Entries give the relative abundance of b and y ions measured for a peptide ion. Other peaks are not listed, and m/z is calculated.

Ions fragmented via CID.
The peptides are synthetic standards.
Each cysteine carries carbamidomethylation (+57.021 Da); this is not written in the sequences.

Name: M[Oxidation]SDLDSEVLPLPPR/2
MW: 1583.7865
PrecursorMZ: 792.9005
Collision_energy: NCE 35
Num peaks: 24
235.075 1 b2
272.172 2 y2
350.102 3 b3
369.224 72 y3
463.186 4 b4
482.309 3 y4
578.213 8 b5
579.361 100 y5
665.245 4 b6
675.867 3 y12^2+
692.445 46 y6
719.383 2 y13^2+
893.356 31 b8
920.556 4 y8
1006.440 63 b9
1007.588 28 y9
1103.493 6 b10
1122.615 11 y10
1216.577 94 b11
1235.699 3 y11
1313.629 2 b12
1350.726 3 y12
1410.682 1 b13
1437.758 1 y13

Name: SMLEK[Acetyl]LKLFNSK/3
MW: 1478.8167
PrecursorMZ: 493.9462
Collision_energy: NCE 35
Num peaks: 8
219.080 6 b2
436.749 3 b7^2+
510.316 2 y8^2+
574.837 9 y9^2+
608.340 4 y5
631.312 100 b5
696.900 2 y11^2+
744.396 2 b6

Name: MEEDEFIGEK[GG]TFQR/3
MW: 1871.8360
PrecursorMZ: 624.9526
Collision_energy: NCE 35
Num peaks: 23
261.090 11 b2
303.178 3 y2
390.133 3 b3
397.219 5 y5^2+
450.246 6 y3
461.741 2 y6^2+
490.251 20 y7^2+
505.160 2 b4
546.793 7 y8^2+
551.294 13 y4
634.202 3 b5
684.849 6 y10^2+
742.362 16 y11^2+
781.271 4 b6
793.432 5 y5
806.884 100 y12^2+
849.869 1 b13^2+
871.405 60 y13^2+
894.355 4 b7
922.474 2 y6
979.496 14 y7
1080.419 1 b9
1092.580 2 y8

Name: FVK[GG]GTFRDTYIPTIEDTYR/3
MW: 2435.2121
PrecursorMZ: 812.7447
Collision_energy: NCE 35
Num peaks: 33
342.153 1 y5^2+
439.230 4 y3
489.282 5 b3
497.746 40 y8^2+
533.277 2 b8^2+
554.257 8 y4
583.801 3 b9^2+
647.351 3 b5
665.333 33 b10^2+
683.299 11 y5
721.875 100 b11^2+
770.401 8 b12^2+
794.420 10 b6
796.384 10 y6
820.925 1 b13^2+
877.467 7 b14^2+
895.441 2 y14^2+
897.431 7 y7
941.989 4 b15^2+
945.965 2 y15^2+
950.521 2 b7
974.476 15 y16^2+
994.484 92 y8
999.502 2 b16^2+
1050.026 1 b17^2+
1065.548 2 b8
1095.545 10 y17^2+
1107.568 6 y9
1131.557 1 b18^2+
1166.595 1 b9
1270.631 2 y10
1329.659 4 b10
1442.743 17 b11

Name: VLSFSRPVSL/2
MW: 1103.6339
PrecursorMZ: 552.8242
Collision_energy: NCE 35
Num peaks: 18
213.160 22 b2
219.134 7 y2
300.192 8 b3
403.232 2 y7^2+
415.255 22 y4
443.761 3 b8^2+
447.260 14 b4
487.277 36 b9^2+
503.290 8 y9^2+
534.292 18 b5
571.356 10 y5
658.388 31 y6
690.393 25 b6
805.457 15 y7
886.515 18 b8
892.489 100 y8
973.547 4 b9
1005.573 1 y9

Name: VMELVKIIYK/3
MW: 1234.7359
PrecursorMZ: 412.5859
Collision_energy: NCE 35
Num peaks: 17
147.113 2 y1
155.592 17 y2^2+
231.116 11 b2
268.676 2 y4^2+
310.176 3 y2
332.723 2 y5^2+
350.707 1 b6^2+
360.159 2 b3
382.257 3 y6^2+
423.260 3 y3
438.799 9 y7^2+
473.243 2 b4
503.321 91 y8^2+
536.344 6 y4
568.841 100 y9^2+
572.311 3 b5
664.439 1 y5

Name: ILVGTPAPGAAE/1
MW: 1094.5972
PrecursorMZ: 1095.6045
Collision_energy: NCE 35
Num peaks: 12
444.209 76 y5
484.313 2 b5
515.246 4 y6
612.299 100 y7
652.403 31 b7
713.346 16 y8
770.368 37 y9
806.477 3 b9
869.436 21 y10
877.514 41 b10
948.551 47 b11
982.520 2 y11

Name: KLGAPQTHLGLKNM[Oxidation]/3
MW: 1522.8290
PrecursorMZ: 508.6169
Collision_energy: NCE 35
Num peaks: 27
242.186 2 b2
280.096 4 y2
346.194 1 y6^2+
370.245 3 b4
408.191 10 y3
414.723 4 y7^2+
417.235 9 b8^2+
465.247 5 y8^2+
467.298 3 b5
473.777 9 b9^2+
521.275 2 y4
558.830 6 b11^2+
577.803 17 y10^2+
578.297 39 y5
595.356 2 b6
613.322 4 y11^2+
622.877 4 b12^2+
641.832 45 y12^2+
679.899 3 b13^2+
691.381 12 y6
696.404 3 b7
698.374 100 y13^2+
828.440 2 y7
833.463 2 b8
929.487 2 y8
1003.568 1 b10
1116.652 2 b11

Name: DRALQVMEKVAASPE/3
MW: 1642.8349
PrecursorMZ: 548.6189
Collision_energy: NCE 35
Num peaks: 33
228.632 1 b4^2+
245.113 53 y2
272.135 2 b2
292.661 3 b5^2+
332.145 35 y3
342.195 6 b6^2+
343.172 2 b3
351.195 2 y7^2+
403.182 13 y4
407.716 5 b7^2+
415.716 2 y8^2+
456.257 11 b4
472.237 12 b8^2+
474.219 16 y5
481.237 7 y9^2+
536.284 47 b9^2+
573.288 3 y6
584.315 16 b5
585.819 13 b10^2+
594.800 3 y11^2+
621.337 53 b11^2+
651.342 5 y12^2+
656.856 69 b12^2+
683.383 27 b6
686.861 7 y13^2+
700.372 94 b13^2+
701.383 100 y7
748.898 41 b14^2+
764.911 2 y14^2+
814.424 6 b7
830.425 5 y8
943.467 10 b8
961.466 2 y9

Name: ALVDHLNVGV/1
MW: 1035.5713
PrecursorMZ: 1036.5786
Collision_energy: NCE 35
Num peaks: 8
536.283 9 b5
638.362 6 y6
649.367 27 b6
753.389 5 y7
763.410 32 b7
852.457 2 y8
862.478 100 b8
919.500 25 b9

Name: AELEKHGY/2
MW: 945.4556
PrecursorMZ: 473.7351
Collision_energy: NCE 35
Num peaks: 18
182.081 6 y1
201.087 43 b2
239.103 18 y2
286.158 1 b5^2+
314.171 11 b3
354.687 5 b6^2+
373.695 100 y6^2+
376.162 20 y3
383.198 21 b7^2+
438.217 21 y7^2+
443.214 11 b4
504.257 22 y4
571.309 2 b5
633.299 39 y5
708.367 5 b6
746.383 82 y6
765.389 4 b7
875.426 1 y7

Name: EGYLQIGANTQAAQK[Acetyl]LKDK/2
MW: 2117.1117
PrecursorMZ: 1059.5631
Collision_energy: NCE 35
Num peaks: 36
350.135 4 b3
390.235 3 y3
463.219 3 b4
503.319 6 y4
591.277 6 b5
673.424 9 y5
704.361 8 b6
707.886 3 y13^2+
761.383 2 b7
764.428 10 y14^2+
801.483 10 y6
828.457 11 y15^2+
832.420 4 b8
872.520 13 y7
884.999 12 y16^2+
928.997 2 b17^2+
943.557 16 y8
946.463 5 b9
966.531 8 y17^2+
986.510 11 b18^2+
995.042 19 y18^2+
1071.616 5 y9
1172.663 17 y10
1175.569 2 b11
1246.606 3 b12
1286.706 29 y11
1317.643 3 b13
1357.743 14 y12
1414.765 100 y13
1445.702 3 b14
1527.849 33 y14
1615.807 3 b15
1655.907 6 y15
1728.891 4 b16
1856.986 1 b17
1972.013 1 b18

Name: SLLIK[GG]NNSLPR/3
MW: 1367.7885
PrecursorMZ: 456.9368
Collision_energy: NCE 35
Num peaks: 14
201.123 16 b2
272.172 5 y2
314.207 8 b3
350.690 4 y6^2+
385.256 7 y3
427.292 5 b4
449.261 2 b7^2+
472.288 20 y4
492.777 3 b8^2+
528.301 19 y8^2+
549.319 1 b9^2+
584.844 100 y9^2+
586.331 11 y5
669.429 2 b5

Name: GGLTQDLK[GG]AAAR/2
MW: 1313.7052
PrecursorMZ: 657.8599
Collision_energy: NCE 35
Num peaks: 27
228.134 8 b3
246.156 22 y2
317.193 32 y3
329.182 16 b4
372.230 5 y6^2+
388.230 77 y4
429.743 5 y7^2+
457.241 10 b5
464.248 2 b8^2+
493.773 8 y8^2+
499.767 8 b9^2+
535.285 19 b10^2+
544.296 93 y9^2+
570.804 9 b11^2+
572.267 17 b6
600.838 100 y10^2+
629.349 55 y11^2+
630.368 60 y5
685.352 20 b7
743.452 41 y6
858.479 77 y7
927.489 37 b8
986.538 39 y8
998.527 23 b9
1069.564 26 b10
1087.585 12 y9
1140.601 18 b11